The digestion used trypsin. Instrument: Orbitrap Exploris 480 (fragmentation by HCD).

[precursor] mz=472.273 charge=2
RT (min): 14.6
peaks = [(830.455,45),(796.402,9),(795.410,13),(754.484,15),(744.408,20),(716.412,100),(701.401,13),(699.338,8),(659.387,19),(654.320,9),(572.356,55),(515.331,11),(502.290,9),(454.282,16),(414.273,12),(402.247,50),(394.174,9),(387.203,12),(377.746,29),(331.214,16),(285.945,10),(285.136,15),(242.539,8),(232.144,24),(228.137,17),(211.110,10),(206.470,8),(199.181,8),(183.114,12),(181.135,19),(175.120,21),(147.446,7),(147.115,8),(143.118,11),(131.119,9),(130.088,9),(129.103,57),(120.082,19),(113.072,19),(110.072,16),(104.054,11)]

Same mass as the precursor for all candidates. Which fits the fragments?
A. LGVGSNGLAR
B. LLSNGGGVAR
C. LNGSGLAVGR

Option: C; peptide: LNGSGLAVGR.

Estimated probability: 0.99
Peak identities:
| m/z | ion |
|---|---|
| 175.120 | y1 |
| 211.110 | b2-NH3 |
| 228.137 | b2 |
| 232.144 | y2 |
| 331.214 | y3 |
| 402.247 | y4 |
| 515.331 | y5 |
| 572.356 | y6 |
| 659.387 | y7 |
| 716.412 | y8 |
| 830.455 | y9 |